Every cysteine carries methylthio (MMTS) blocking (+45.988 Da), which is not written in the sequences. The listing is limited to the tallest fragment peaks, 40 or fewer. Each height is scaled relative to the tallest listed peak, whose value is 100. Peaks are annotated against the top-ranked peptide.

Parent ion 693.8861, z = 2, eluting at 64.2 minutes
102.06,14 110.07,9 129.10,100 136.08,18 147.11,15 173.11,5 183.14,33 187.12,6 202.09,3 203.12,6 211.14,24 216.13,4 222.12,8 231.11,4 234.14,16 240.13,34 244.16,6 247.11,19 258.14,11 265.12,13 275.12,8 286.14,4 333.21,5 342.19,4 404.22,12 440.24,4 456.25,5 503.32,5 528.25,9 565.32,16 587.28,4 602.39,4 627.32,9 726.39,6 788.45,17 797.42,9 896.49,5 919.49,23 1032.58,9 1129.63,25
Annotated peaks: 102.06 [a1], 129.10 [y1-18], 147.11 [y1], 216.13 [y2-18], 234.14 [y2], 240.13 [b2-18], 258.14 [b2], 286.14 [internal-GEV], 333.21 [y3], 342.19 [internal-PLM], 503.32 [y5], 528.25 [internal-PLMGE], 565.32 [y11(2+)], 602.39 [y6], 627.32 [internal-PLMGEV], 788.45 [y8], 919.49 [y9], 1032.58 [y10], 1129.63 [y11]
Best hit: EKPLMGEVVAVSK
Est. probability: 99%
Modified residues: none | Calculated mass: 1385.7588 Da | Matched intensity: 61% | Bond coverage: 9 of 12 | Protein: Co-chaperonin GroES (groES, A8FMS5) | Protein positions: 33-45 | Measured neutral mass: 1385.758 Da | Order taken from the database: E1-K2, G6-E7, V9-A10

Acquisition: Source species: Campylobacter jejuni subsp. jejuni 81116. The sample: strain: 81116; genome: CP000814; material: cells; extract: periplasmic proteins (osmotic shock, TCA precipitation); medium: BHI with 5% fetal bovine serum; time: 16-18 h; setting: microaerobic, 37 °C. Proteins were proteolysed with trypsin. Mass spectrometer: Q Exactive.